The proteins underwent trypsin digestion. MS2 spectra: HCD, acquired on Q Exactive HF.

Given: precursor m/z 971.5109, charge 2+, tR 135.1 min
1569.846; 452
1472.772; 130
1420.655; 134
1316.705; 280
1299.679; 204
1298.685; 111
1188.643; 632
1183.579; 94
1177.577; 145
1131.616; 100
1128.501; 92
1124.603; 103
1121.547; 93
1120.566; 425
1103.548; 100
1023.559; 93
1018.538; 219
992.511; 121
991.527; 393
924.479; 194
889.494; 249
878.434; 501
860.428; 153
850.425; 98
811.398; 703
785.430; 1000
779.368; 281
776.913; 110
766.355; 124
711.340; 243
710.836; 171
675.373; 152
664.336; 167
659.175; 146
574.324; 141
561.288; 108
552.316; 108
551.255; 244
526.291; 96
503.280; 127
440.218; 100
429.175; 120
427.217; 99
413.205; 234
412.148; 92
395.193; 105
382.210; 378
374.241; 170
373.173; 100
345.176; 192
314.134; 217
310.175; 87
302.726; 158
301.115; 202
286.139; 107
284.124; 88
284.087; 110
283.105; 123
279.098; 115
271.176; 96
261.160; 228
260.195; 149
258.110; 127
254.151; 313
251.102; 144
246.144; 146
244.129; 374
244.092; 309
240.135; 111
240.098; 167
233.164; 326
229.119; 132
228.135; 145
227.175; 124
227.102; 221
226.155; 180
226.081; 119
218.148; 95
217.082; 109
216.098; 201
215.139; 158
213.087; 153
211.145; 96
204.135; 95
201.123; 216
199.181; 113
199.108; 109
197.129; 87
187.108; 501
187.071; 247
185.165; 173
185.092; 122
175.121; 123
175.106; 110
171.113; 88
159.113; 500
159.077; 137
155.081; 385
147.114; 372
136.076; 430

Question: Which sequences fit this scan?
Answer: SVGEPGVQGLETLTAENLK [99%]

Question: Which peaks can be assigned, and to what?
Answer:
ion	m/z
y1	147.11
a2	159.11
b2	187.11
b3	244.13
int PGV	254.15
y2	260.20
int GEP	284.12
int VGE	286.14
a4	345.18
b4	373.17
y3	374.24
int PGVQ	382.21
y4	503.28
int PGVQGL	552.32
y5	574.32
y6	675.37
y15-NH3^2	776.91
y15^2	785.43
b9	811.40
y8	889.49
b10	924.48
y9	1018.54
y10	1131.62
y11	1188.64
y12-H2O	1298.69
y12-NH3	1299.68
y12	1316.71
y14	1472.77
y15	1569.85

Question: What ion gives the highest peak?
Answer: The annotation at m/z 785.430 is y15^2, which stands for the last 15 residues (PGVQGLETLTAENLK), charge 2+.

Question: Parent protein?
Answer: Aspartate dehydrogenase domain-containing protein (CELE_F17C8.9, C0P278, Caenorhabditis elegans), residues 38 to 56.

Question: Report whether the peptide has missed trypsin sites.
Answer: It has none.